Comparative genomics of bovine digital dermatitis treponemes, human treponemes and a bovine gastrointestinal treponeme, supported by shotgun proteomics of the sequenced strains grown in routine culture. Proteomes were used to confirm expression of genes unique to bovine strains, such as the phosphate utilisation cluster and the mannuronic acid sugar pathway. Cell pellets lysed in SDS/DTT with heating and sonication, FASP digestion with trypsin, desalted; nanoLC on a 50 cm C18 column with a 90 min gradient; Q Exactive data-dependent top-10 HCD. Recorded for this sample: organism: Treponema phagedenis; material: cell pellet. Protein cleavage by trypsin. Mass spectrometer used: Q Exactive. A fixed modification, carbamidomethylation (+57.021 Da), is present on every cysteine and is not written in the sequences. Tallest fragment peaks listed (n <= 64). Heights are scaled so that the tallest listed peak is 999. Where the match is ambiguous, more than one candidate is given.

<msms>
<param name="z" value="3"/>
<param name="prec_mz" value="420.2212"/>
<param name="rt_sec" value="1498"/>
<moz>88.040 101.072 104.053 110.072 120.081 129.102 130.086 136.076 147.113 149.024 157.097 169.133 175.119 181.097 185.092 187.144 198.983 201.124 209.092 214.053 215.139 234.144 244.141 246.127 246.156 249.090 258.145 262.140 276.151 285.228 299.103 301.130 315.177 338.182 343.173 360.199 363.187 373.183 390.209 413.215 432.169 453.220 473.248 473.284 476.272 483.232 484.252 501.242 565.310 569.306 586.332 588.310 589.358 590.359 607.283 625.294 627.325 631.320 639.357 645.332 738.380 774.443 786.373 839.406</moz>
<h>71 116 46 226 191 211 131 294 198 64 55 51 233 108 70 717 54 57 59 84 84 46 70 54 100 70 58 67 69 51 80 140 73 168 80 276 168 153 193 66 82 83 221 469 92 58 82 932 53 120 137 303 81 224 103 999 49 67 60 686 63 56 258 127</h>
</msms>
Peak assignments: b4 at 501.242; y6 at 645.332; y4 at 473.284; y5 at 588.310; y3 at 360.199; b7 at 786.373; y1 at 175.119; a4 at 473.248; b3 at 373.183; imm Q at 101.072; y2 at 246.156; y3-NH3 at 343.173; imm D at 88.040; b2 at 244.141; b4-H2O at 483.232; y6-H2O at 627.325
Call: SREQIGDLNAR
Estimated confidence: confident
Alternative assignments: none found
PTMs: none
Mass error: -0.6 ppm
Bond coverage: 9 of 10
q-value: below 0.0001
Precursor neutral mass: 1257.642 Da
Residues the ladder does not order: S1-R2